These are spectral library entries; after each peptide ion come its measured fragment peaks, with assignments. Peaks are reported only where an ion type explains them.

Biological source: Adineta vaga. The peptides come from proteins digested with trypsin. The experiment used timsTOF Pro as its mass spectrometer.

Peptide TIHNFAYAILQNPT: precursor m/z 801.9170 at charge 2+
331.158	37	y3
356.196	14	LQN internal
459.731	17	b8++
466.242	13	b4
516.271	14	b9++
613.310	49	b5
628.327	34	b11-NH3++
684.344	63	b6
686.345	14	y12-NH3++
694.861	15	y12++
792.907	12	prec-H2O++
793.398	37	prec-NH3++
847.414	49	b7
918.447	100	b8
1031.534	76	b9
1144.620	33	b10
1272.677	29	b11
1386.713	16	b12
ID confidence: 0.99